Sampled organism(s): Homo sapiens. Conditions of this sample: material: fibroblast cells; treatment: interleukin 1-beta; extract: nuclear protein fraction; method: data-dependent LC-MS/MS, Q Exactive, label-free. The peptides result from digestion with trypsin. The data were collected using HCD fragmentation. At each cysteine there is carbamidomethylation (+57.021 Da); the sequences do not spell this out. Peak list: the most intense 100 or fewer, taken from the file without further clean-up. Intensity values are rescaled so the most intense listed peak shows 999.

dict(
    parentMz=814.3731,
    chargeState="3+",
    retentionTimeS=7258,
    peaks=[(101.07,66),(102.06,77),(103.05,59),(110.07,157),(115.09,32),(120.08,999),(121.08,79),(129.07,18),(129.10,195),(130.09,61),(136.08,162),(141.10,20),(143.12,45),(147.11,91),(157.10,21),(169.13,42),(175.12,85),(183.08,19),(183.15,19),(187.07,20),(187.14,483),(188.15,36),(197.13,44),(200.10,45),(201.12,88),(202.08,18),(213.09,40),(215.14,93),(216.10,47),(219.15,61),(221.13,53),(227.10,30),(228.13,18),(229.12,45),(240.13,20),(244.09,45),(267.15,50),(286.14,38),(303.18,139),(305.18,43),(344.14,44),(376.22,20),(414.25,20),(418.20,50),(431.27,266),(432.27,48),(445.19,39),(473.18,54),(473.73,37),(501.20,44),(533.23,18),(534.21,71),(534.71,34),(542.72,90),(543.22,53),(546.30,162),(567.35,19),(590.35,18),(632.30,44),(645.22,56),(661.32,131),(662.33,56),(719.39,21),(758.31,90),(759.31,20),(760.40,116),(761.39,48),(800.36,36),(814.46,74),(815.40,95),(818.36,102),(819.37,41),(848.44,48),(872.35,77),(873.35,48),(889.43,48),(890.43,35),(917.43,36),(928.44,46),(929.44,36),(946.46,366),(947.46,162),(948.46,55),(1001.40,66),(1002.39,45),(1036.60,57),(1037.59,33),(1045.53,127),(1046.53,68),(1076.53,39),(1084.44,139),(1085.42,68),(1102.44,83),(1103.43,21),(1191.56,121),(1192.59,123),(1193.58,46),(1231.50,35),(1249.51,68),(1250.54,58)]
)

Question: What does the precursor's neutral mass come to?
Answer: 2440.097 Da, found by subtracting 1.00728 from the m/z and multiplying the difference by 3.

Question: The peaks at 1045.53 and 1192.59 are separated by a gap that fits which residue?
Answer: A gap of 147.06 fits phenylalanine (F), residue mass 147.07.

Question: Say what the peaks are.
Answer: y1 at 147.11 | y4 at 431.27 | y5 at 546.30 | y6 at 661.32 | y7 at 760.40 | y8 at 889.43 | y9 at 946.46 | y9++ at 473.73 | y10 at 1045.53 | y11 at 1192.59 | b4 at 473.18 | b6 at 645.22 | b7 at 758.31 | b8 at 872.35 | b9 at 1001.40 | b9++ at 501.20 | b10 at 1102.44 | b11 at 1249.51 | y1-H2O at 129.10 | y1-NH3 at 130.09 | y4-NH3 at 414.25 | y9-H2O at 928.44 | y16-NH3++ at 890.43 | b10-H2O at 1084.44 | b10-NH3 at 1085.42 | b10-H2O++ at 542.72 | b11-H2O at 1231.50 | int. GA-CO at 101.07 | int. GA at 129.07 | int. VG at 157.10 | int. GE at 187.07 | int. DL-CO at 201.12 | int. NE-CO at 216.10 | int. LN at 228.13 | int. DL at 229.12 | int. NE at 244.09 | int. GDL at 286.14 | int. EVD at 344.14 | E immonium at 102.06 | H immonium at 110.07 | F immonium at 120.08 | Y immonium at 136.08 | F immonium isotope at 121.08 | y4 isotope at 432.27 | b10-H2O++ isotope at 543.22 | y6 isotope at 662.33 | b7 isotope at 759.31 | b8 isotope at 873.35 | y9-H2O isotope at 929.44 | y9 isotope at 947.46 | y9 2nd isotope at 948.46 | b9 isotope at 1002.39 | y10 isotope at 1046.53 | y11 isotope at 1193.58

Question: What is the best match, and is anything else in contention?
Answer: N[+0.9840]GYHGDLNETFFVGEVDDGARK
Chance of being right: 99%

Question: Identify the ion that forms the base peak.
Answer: mz=120.08; ion=F immonium; description=the immonium ion of phenylalanine

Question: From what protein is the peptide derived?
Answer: Methionine aminopeptidase 1 (METAP1, P53582), residues 226 to 247.